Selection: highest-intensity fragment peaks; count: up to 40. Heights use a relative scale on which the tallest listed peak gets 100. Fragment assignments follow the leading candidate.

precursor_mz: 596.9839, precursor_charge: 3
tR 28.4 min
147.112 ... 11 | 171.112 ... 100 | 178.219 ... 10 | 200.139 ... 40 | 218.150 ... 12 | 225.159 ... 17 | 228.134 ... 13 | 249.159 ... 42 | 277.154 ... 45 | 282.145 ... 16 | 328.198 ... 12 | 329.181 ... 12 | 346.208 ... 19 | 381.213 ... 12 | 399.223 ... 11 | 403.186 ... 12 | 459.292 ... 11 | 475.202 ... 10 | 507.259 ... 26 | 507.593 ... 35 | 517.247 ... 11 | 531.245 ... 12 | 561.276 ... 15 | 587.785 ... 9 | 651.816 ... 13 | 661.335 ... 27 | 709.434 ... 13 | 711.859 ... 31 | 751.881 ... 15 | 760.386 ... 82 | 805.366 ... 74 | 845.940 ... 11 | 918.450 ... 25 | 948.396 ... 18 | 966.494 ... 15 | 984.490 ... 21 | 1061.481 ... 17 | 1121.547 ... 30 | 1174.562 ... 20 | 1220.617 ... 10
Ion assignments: [(147.112, "y1"), (218.150, "y2"), (346.208, "y3"), (459.292, "y4"), (709.434, "y6"), (984.490, "y8"), (1121.547, "y9"), (561.276, "y9++"), (1220.617, "y10"), (661.335, "y11++"), (711.859, "y12++"), (760.386, "y13++"), (507.259, "y13+++"), (171.112, "b2"), (200.139, "y2-H2O"), (328.198, "y3-H2O"), (329.181, "y3-NH3"), (399.223, "internal-VPTT"), (507.593, "y13+++ 13C")]
Sequence: VAVPTTVHC[Carbamidomethyl]DHLIQAK
Confidence: 99%
Monoisotopic mass: 1787.9352 Da | Precursor error: -3.0 ppm | Intensity explained: 55% | From protein: Aconitate hydratase A (Fjoh_1952, A5FII8) | Location: 97-112 | Species: Flavobacterium johnsoniae | Observed mass: 1787.930 Da

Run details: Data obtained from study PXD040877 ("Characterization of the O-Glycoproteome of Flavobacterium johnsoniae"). organism=Flavobacterium johnsoniae UW101. Conditions of this sample: strain: UW101; extract: SDS-PAGE gel bands, trypsin digest. The peptides result from digestion with trypsin. Acquisition was done on Orbitrap Fusion Lumos.